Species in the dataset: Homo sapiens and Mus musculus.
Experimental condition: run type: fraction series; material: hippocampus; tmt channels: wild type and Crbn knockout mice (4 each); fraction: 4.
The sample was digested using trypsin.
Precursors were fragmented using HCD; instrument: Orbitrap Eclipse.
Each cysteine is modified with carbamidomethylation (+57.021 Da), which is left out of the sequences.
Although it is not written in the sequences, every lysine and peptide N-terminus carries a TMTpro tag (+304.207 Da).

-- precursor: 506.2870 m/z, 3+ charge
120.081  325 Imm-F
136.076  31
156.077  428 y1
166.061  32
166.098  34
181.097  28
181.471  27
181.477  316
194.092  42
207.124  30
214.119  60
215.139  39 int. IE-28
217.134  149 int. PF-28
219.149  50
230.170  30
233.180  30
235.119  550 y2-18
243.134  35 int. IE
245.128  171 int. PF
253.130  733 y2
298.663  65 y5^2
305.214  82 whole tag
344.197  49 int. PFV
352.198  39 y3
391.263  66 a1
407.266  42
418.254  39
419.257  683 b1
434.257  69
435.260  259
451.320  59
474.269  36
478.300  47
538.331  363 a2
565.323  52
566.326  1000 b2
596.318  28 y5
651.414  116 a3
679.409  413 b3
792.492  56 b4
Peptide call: NFLIEPFVPH
Probability: 99%
Modified residues: only the fixed ones | Elemental formula: C68[13C]7H110N14[15N]2O17 | Theoretical neutral mass: 1515.8410 Da | Neutral mass: 1515.839 Da | Stretches of unproven order: P6-F7